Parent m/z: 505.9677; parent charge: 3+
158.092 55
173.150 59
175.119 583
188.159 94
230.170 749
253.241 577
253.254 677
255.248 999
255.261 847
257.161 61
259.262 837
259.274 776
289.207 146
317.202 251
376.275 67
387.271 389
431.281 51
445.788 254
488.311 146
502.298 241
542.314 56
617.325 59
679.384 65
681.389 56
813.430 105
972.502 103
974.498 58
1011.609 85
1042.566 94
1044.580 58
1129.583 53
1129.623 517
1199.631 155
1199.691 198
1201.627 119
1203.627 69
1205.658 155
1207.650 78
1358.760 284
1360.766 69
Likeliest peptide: (tmt)-SPQK(tmt)DDLVR (confidence 99%)
Mods: a TMT 6/10/11-plex tag on the N-terminus and a TMT 6/10/11-plex tag on K4 | Molecular formula: C60[13C]8H116N16[15N]2O20 | Mass error: -0.6 ppm | Share of listed intensity explained: 33% | Bond coverage: 6 of 8 | Organism: Mytilus galloprovincialis | Cleavage: one end was not made by the enzyme
Peak identities: [(158.092, "y_1-NH3"), (175.119, "y_1"), (230.170, "cleaved tag"), (257.161, "y_2-NH3"), (289.207, "a_1"), (317.202, "b_1"), (387.271, "y_3"), (502.298, "y_4"), (542.314, "b_3"), (617.325, "y_5"), (813.430, "int. PQK(tmt)DD"), (1129.623, "b_6"), (1199.691, "y_8")]

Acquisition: This one is from Mytilus galloprovincialis. Recorded for this sample: material: oocytes; multiplexed conditions: seawater control, DMSO 1.5 M, ethylene glycol 1.5 M, each cryoprotectant with flash freezing or monitored slow freezing; fraction: 4. The protease used was trypsin. Which instrument? LTQ Orbitrap Elite.